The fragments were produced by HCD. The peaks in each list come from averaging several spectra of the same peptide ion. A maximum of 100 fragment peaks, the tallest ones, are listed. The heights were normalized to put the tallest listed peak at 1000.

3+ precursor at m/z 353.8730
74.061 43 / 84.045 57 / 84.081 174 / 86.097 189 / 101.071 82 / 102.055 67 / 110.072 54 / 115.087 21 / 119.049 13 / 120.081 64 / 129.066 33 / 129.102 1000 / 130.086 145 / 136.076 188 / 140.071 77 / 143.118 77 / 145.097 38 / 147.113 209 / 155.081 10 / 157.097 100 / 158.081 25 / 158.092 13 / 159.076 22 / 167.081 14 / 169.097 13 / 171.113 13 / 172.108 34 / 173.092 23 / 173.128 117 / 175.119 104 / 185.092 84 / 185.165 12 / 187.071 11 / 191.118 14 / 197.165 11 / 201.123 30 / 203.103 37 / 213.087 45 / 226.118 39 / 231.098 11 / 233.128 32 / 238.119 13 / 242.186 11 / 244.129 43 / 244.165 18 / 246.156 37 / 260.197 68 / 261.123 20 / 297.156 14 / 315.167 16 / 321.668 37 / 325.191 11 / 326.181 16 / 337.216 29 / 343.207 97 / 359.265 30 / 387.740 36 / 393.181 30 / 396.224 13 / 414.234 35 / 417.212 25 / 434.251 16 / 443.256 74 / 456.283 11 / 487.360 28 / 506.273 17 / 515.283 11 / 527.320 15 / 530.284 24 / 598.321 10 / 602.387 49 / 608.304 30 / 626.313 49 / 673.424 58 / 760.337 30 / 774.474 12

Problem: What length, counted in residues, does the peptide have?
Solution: 10 residues.

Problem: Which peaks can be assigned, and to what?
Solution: y1 +K = 147.113 | y1++ = 74.061 | y2 +L = 260.197 | y3 +V = 359.265 | y4 +K = 487.360 | y5 +D = 602.387 | y6 +A = 673.424 | y6++ = 337.216 | y7 +T = 774.474 | y7++ = 387.740 | b2 +GV = 157.097 | y1-NH3 = 130.086 | y2-H2O = 242.186 | y8-H2O++ = 443.256 | a2 = 129.102 | TA-CO internal = 145.097 | TA-H2O internal = 155.081 | AD-CO internal = 159.076 | TA internal = 173.092 | AD internal = 187.071 | ET-CO internal = 203.103 | ET-H2O internal = 213.087 | ET internal = 231.098 | DK internal = 244.129 | ADK internal = 315.167 | ADKV internal = 414.234 | DKVL internal = 456.283 | immonium E-H2O = 84.045 | immonium K-NH3 = 84.081 | immonium L/I = 86.097 | immonium E = 102.055

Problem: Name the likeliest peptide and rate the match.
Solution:
1) GVETADKVLK: secure